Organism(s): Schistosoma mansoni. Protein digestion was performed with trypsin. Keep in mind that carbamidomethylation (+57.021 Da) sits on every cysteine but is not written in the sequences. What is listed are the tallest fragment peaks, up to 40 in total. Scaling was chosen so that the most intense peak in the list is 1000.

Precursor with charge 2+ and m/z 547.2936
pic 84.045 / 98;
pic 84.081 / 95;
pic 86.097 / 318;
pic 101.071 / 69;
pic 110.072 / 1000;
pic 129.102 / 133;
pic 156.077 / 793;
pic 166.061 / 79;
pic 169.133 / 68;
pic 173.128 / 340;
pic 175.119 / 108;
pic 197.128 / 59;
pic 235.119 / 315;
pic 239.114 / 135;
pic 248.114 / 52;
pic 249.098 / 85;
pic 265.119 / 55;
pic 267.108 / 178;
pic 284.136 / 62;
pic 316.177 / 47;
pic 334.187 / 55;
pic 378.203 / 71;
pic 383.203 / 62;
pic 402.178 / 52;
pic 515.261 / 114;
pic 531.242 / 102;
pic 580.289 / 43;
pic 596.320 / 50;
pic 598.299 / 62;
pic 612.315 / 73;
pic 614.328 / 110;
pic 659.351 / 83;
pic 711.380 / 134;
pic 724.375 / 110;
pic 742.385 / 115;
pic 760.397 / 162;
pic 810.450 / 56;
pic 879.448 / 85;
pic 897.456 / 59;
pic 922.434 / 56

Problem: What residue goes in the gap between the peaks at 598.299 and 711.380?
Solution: Delta = 113.081; match: leucine or isoleucine (L/I) (residue mass 113.084).

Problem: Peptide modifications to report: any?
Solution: Nope.

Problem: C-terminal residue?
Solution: Histidine, H.

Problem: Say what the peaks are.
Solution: {"156.077": "y1+", "284.136": "y2+", "383.203": "y3+", "659.351": "y5+", "760.397": "y6+", "897.456": "y7+", "197.128": "b2+", "334.187": "b3+", "598.299": "b5+", "711.380": "b6+", "810.450": "b7+", "267.108": "y2-NH3+", "742.385": "y6-H2O+", "879.448": "y7-H2O+", "316.177": "b3-H2O+", "580.289": "b5-H2O+", "169.133": "a2+", "235.119": "int PH", "239.114": "int HT", "265.119": "int TY", "378.203": "int TYI", "402.178": "int HTY", "515.261": "int HTYI", "612.315": "int PHTYI", "84.045": "Q-NH3 immonium", "86.097": "L/I immonium", "101.071": "Q immonium", "110.072": "H immonium"}

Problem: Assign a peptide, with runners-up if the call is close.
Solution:
  VPHTYIVQH (confidence 0.99)

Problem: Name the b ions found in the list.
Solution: b2, b3, b5, b6 and b7.

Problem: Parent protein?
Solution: ATP synthase subunit g (G4V9I3), residues 104 to 112.

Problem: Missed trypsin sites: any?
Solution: No missed sites.

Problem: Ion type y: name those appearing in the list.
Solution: y1, y2, y3, y5, y6 and y7.